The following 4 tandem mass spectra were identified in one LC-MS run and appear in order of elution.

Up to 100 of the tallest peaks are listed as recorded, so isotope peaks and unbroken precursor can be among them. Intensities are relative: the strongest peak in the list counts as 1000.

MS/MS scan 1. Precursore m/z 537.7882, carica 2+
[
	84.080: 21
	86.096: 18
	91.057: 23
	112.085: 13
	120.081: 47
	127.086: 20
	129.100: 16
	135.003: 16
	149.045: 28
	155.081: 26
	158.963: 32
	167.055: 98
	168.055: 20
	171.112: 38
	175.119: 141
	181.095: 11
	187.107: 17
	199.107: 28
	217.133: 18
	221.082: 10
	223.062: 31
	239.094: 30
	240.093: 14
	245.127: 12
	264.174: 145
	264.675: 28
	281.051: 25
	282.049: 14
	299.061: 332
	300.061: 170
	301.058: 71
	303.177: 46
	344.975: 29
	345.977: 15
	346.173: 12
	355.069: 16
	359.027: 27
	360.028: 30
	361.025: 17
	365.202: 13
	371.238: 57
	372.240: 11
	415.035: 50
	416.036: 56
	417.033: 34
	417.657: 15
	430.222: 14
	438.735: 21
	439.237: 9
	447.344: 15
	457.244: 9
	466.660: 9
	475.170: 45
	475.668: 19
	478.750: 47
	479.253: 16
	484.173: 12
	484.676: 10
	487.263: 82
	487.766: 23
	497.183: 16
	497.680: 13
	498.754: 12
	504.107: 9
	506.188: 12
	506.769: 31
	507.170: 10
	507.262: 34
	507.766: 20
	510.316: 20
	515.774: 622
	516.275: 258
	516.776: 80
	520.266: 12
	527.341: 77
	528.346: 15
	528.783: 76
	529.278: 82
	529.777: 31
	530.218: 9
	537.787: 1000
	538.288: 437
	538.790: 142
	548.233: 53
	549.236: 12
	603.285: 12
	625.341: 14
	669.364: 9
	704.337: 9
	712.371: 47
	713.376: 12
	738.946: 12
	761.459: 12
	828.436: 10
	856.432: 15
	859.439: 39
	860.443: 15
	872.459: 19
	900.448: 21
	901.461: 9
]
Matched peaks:
| m/z | ion |
|---|---|
| 175.119 | y1 +R |
| 371.238 | y3 +PV |
| 527.341 | y4 +R |
| 264.174 | y4++ |
| 365.202 | y6++ +SD |
| 438.735 | y7++ +F |
| 487.263 | y8++ +P |
| 199.107 | b2 +TP |
| 346.173 | b3 +F |
| 548.233 | b5 +SD |
| 704.337 | b6 +R |
| 900.448 | b8 +PV |
| 510.316 | y4-NH3 |
| 625.341 | y5-NH3 |
| 712.371 | y6-NH3 |
| 859.439 | y7-NH3 |
| 430.222 | y7-NH3++ |
| 478.750 | y8-NH3++ |
| 181.095 | b2-H2O |
| 530.218 | b5-H2O |
| 171.112 | a2 |
| 872.459 | a8 |
| 528.783 | p-H2O++ |
| 529.278 | p-NH3++ |
| 537.787 | p++ |
| 603.285 | int PFSDR |
| 112.085 | imm. R-NH3 |
| 120.081 | imm. F |
| 264.675 | y4++ isotope |
| 372.240 | y3 isotope |
| 439.237 | y7++ isotope |
| 479.253 | y8-NH3++ isotope |
| 487.766 | y8++ isotope |
| 528.346 | y4 isotope |
| 529.777 | p-NH3++ isotope |
| 538.288 | p++ isotope |
| 538.790 | p++ 2nd isotope |
| 549.236 | b5 isotope |
| 713.376 | y6-NH3 isotope |
| 860.443 | y7-NH3 isotope |
Interpretation: TPFSDRPVR
Confidence: high, 99%
Formula: C47H75N15O14
Bonds covered: 6 of 8
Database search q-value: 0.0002

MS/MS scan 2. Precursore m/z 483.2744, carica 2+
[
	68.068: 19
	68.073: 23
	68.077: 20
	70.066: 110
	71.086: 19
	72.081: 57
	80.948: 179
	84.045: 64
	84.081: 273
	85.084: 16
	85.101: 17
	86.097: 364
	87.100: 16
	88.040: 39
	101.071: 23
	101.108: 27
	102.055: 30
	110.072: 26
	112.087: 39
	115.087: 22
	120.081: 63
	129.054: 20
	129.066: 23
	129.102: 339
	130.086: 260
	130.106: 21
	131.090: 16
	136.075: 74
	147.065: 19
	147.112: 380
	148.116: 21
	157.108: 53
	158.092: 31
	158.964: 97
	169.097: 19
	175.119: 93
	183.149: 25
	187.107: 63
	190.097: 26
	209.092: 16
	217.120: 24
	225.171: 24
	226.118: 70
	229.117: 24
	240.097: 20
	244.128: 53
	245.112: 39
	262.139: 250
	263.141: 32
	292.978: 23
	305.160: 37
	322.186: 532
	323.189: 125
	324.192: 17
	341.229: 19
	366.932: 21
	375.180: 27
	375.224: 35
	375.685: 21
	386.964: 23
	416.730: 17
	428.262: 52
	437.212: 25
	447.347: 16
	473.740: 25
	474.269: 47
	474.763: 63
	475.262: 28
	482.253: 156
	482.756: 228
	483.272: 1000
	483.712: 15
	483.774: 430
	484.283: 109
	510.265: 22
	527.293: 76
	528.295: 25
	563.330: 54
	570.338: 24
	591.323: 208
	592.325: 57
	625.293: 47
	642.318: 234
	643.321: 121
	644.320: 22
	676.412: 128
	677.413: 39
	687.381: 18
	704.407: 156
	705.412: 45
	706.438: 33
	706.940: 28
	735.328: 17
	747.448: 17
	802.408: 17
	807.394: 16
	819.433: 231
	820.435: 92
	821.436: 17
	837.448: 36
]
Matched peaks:
| m/z | ion |
|---|---|
| 147.112 | y1 +K |
| 262.139 | y2 +D |
| 375.224 | y3 +L |
| 591.323 | b5 |
| 704.407 | b6 +L |
| 819.433 | b7 +D |
| 129.102 | y1-H2O |
| 130.086 | y1-NH3 |
| 244.128 | y2-H2O |
| 245.112 | y2-NH3 |
| 687.381 | b6-NH3 |
| 802.408 | b7-NH3 |
| 563.330 | a5 |
| 676.412 | a6 |
| 474.269 | p-H2O++ |
| 474.763 | p-NH3++ |
| 483.272 | p++ |
| 84.081 | imm. K-NH3 |
| 86.097 | imm. L/I |
| 88.040 | imm. D |
| 101.108 | imm. K |
| 112.087 | imm. R-NH3 |
| 120.081 | imm. F |
| 85.084 | imm. K-NH3 isotope |
| 87.100 | imm. L/I isotope |
| 130.106 | y1-H2O isotope |
| 131.090 | y1-NH3 isotope |
| 148.116 | y1 isotope |
| 263.141 | y2 isotope |
| 475.262 | p-NH3++ isotope |
| 483.774 | p++ isotope |
| 592.325 | b5 isotope |
| 677.413 | a6 isotope |
| 705.412 | b6 isotope |
| 820.435 | b7 isotope |
| 821.436 | b7 2nd isotope |
Interpretation: RLSFSLDK
Confidence: high, 99%
Formula: C43H72N12O13
Bonds covered: 3 of 7
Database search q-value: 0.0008

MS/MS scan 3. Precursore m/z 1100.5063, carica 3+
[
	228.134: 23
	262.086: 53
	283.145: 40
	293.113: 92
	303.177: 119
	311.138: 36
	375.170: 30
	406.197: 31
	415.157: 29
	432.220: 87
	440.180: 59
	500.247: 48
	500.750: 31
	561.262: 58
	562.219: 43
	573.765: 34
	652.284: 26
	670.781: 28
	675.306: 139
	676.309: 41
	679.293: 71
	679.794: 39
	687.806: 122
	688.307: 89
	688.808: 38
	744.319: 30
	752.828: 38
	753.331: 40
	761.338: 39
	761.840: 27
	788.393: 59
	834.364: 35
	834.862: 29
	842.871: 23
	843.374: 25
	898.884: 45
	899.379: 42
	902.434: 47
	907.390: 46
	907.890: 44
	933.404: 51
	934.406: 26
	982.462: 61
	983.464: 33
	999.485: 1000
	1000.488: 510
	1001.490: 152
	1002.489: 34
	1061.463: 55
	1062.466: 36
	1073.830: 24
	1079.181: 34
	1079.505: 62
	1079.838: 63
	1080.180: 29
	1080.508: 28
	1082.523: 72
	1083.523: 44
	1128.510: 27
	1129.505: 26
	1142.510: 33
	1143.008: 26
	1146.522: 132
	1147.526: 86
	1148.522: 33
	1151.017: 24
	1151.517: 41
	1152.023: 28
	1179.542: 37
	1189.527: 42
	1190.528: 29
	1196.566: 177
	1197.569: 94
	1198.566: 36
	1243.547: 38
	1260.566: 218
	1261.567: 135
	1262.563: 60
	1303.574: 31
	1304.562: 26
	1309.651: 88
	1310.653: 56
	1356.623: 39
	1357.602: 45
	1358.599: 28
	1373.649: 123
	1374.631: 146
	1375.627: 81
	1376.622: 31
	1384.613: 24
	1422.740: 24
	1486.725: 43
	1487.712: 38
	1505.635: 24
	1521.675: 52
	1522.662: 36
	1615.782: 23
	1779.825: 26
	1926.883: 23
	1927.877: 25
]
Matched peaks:
| m/z | ion |
|---|---|
| 303.177 | y2 +QR |
| 432.220 | y3 +E |
| 561.262 | y4 +E |
| 675.306 | y5 +N |
| 788.393 | y6 +L |
| 902.434 | y7 +N |
| 999.485 | y8 +P |
| 500.247 | y8++ |
| 1146.522 | y9 +M[+15.9949] |
| 573.765 | y9++ |
| 1260.566 | y10 +N |
| 1373.649 | y11 +L |
| 1486.725 | y12 +I |
| 1615.782 | y13 +E |
| 415.157 | b4 |
| 933.404 | b8 |
| 1061.463 | b9 +Q |
| 1189.527 | b10 +Q |
| 1303.574 | b11 +N |
| 652.284 | b11++ |
| 687.806 | b12++ +A |
| 1521.675 | b13 +F |
| 761.338 | b13++ |
| 842.871 | b14++ +Y |
| 907.390 | b15++ +E |
| 1151.017 | b19++ |
| 982.462 | y8-NH3 |
| 1082.523 | y9-CH4SO |
| 1128.510 | y9-H2O |
| 1196.566 | y10-CH4SO |
| 1243.547 | y10-NH3 |
| 1309.651 | y11-CH4SO |
| 1356.623 | y11-NH3 |
| 1422.740 | y12-CH4SO |
| 679.293 | b12-NH3++ |
| 752.828 | b13-NH3++ |
| 834.364 | b14-NH3++ |
| 898.884 | b15-NH3++ |
| 1142.510 | b19-NH3++ |
| 1079.181 | p-CH4SO+++ |
| 228.134 | int LN |
| 262.086 | int NM[+15.9949] |
| 283.145 | int FY-CO |
| 293.113 | int YE |
| 311.138 | int FY |
| 375.170 | int LNM[+15.9949] |
| 406.197 | int YEI |
| 440.180 | int FYE |
| 500.750 | y8++ isotope |
| 676.309 | y5 isotope |
| 679.794 | b12-NH3++ isotope |
| 688.307 | b12++ isotope |
| 688.808 | b12++ 2nd isotope |
| 753.331 | b13-NH3++ isotope |
| 761.840 | b13++ isotope |
| 834.862 | b14-NH3++ isotope |
| 843.374 | b14++ isotope |
| 899.379 | b15-NH3++ isotope |
| 907.890 | b15++ isotope |
| 934.406 | b8 isotope |
| 983.464 | y8-NH3 isotope |
| 1000.488 | y8 isotope |
| 1001.490 | y8 2nd isotope |
| 1002.489 | y8 3rd isotope |
| 1062.466 | b9 isotope |
| 1083.523 | y9-CH4SO isotope |
| 1129.505 | y9-H2O isotope |
| 1143.008 | b19-NH3++ isotope |
| 1147.526 | y9 isotope |
| 1148.522 | y9 2nd isotope |
| 1151.517 | b19++ isotope |
| 1152.023 | b19++ 2nd isotope |
| 1190.528 | b10 isotope |
| 1197.569 | y10-CH4SO isotope |
| 1198.566 | y10-CH4SO 2nd isotope |
| 1261.567 | y10 isotope |
| 1262.563 | y10 2nd isotope |
| 1310.653 | y11-CH4SO isotope |
Interpretation: ADNNFNKEQQNAFYEILNM[+15.9949]PNLNEEQR
Confidence: high, 99%
Formula: C140H211N41O50S
Bonds covered: 19 of 26
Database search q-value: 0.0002
Protein match: Immunoglobulin G-binding protein A (spa, P38507)

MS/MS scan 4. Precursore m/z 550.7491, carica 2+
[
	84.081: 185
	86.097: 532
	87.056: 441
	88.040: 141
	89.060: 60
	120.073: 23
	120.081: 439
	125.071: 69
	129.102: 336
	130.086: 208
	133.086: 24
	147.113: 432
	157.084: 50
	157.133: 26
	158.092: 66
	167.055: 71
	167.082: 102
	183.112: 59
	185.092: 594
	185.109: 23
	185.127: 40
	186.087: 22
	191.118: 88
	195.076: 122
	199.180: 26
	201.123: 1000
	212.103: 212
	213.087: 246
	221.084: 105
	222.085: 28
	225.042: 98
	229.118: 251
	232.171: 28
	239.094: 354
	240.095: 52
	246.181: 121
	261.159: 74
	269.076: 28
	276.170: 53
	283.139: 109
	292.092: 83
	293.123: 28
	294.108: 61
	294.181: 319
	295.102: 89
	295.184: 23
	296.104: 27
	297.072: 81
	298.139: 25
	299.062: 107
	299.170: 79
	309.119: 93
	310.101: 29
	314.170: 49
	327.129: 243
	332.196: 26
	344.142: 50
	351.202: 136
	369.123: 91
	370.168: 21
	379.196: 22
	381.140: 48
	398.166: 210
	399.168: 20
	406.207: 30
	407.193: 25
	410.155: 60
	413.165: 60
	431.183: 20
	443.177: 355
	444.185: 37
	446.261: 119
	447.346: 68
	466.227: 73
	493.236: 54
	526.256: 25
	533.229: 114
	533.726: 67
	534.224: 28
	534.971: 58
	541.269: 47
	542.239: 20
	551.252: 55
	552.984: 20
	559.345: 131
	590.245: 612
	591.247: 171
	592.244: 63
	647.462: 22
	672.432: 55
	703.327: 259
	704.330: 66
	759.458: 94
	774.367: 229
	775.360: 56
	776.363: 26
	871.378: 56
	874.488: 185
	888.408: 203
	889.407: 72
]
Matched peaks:
| m/z | ion |
|---|---|
| 147.113 | y1 +K |
| 294.181 | y2 +F |
| 443.177 | y3 +C[+45.9877] |
| 590.245 | y4 +F |
| 703.327 | y5 +I |
| 774.367 | y6 +A |
| 888.408 | y7 +N |
| 493.236 | y8++ +P |
| 213.087 | b2 +DP |
| 327.129 | b3 +N |
| 398.166 | b4 +A |
| 129.102 | y1-H2O |
| 130.086 | y1-NH3 |
| 276.170 | y2-H2O |
| 871.378 | y7-NH3 |
| 195.076 | b2-H2O |
| 309.119 | b3-H2O |
| 310.101 | b3-NH3 |
| 381.140 | b4-NH3 |
| 88.040 | a1 |
| 185.092 | a2 |
| 370.168 | a4 |
| 542.239 | p-NH3++ |
| 157.133 | int AI-CO |
| 158.092 | int NA-CO |
| 185.127 | int AI |
| 186.087 | int NA |
| 212.103 | int PN |
| 261.159 | int IF |
| 269.076 | int FC[+45.9877]-CO |
| 283.139 | int PNA |
| 297.072 | int FC[+45.9877] |
| 299.170 | int NAI |
| 332.196 | int AIF |
| 410.155 | int IFC[+45.9877] |
| 84.081 | imm. K-NH3 |
| 86.097 | imm. L/I |
| 87.056 | imm. N |
| 120.081 | imm. F |
| 295.184 | y2 isotope |
| 399.168 | b4 isotope |
| 591.247 | y4 isotope |
| 704.330 | y5 isotope |
| 889.407 | y7 isotope |
Interpretation: DPNAIFC[+45.9877]FK
Confidence: fairly high, 90%

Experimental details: Sample from Arabidopsis thaliana. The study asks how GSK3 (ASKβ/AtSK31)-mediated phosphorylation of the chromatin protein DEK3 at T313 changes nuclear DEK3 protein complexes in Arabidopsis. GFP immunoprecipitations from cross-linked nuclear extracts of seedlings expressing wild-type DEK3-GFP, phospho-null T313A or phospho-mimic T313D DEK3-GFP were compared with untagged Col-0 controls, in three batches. 10-day-old seedlings formaldehyde cross-linked; nuclei isolated, chromatin sonicated; anti-GFP immunoprecipitation; glycine elution, trypsin digestion; nanoLC (UltiMate 3000, 2 h gradient) on Q Exactive. Digested with trypsin. Peptides were fragmented with HCD and the spectra were recorded on Q Exactive.